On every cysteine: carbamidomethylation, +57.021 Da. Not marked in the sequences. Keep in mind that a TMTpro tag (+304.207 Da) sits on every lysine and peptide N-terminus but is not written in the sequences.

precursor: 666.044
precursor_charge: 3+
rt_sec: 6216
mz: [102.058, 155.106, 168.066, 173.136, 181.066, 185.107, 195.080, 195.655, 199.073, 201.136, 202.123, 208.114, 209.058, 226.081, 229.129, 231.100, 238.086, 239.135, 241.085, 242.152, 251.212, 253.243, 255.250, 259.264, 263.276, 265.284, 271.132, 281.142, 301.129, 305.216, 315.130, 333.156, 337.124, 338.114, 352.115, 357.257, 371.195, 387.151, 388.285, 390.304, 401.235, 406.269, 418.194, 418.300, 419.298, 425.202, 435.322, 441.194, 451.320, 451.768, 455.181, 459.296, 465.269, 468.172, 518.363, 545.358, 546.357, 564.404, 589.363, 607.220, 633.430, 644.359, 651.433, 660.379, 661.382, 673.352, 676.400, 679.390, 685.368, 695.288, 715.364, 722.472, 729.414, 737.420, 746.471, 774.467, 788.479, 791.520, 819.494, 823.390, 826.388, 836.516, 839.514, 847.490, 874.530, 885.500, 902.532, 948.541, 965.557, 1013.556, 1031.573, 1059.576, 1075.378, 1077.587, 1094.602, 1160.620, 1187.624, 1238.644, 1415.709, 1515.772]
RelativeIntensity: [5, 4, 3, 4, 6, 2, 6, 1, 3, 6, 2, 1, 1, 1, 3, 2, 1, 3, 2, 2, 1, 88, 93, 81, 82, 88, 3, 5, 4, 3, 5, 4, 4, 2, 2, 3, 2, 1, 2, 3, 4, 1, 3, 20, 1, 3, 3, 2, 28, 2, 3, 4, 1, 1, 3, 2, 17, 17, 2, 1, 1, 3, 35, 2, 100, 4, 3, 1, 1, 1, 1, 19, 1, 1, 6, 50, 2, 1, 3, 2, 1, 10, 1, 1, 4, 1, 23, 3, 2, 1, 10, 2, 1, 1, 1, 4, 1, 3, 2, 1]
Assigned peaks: 451.320 (y1), 564.404 (y2), 651.433 (y3), 722.472 (y4), 836.516 (y5), 965.557 (y6), 1094.602 (y7), 418.300 (b1), 546.357 (b2), 661.382 (b3), 774.467 (b4), 902.532 (b5), 1031.573 (b6), 1160.620 (b7), 633.430 (y3-H2O), 819.494 (y5-NH3), 948.541 (y6-NH3), 644.359 (b3-NH3), 885.500 (b5-NH3), 1013.556 (b6-H2O), 1415.709 (b10-NH3), 390.304 (a1), 518.363 (a2), 746.471 (a4), 874.530 (a5), 315.130 (internal ENA), 371.195 (internal LQE), 387.151 (internal QEE), 305.216 (cleaved tag)
ID: IQDLQEENASLK, probability 99%
PTMs: only the fixed ones
Molecular formula: C74[13C]14H148N18[15N]4O29
Calculated mass: 1995.1134 Da
Explained intensity: 39%
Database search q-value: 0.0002
Residues whose order the peaks leave open: none

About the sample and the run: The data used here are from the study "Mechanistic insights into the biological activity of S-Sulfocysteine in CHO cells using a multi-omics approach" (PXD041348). This sample is of Cricetulus griseus origin. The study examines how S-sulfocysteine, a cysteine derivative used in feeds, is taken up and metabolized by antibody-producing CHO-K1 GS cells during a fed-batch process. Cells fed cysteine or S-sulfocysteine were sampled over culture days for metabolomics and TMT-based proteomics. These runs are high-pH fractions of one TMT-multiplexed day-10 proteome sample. Conditions of this sample: run type: fraction series; strain: CHO-K1 GS; material: cells; extract: tryptic peptides, high pH reversed-phase fraction; fraction: fraction 2. Digest: trypsin. Mass spectrometer: timsTOF Pro.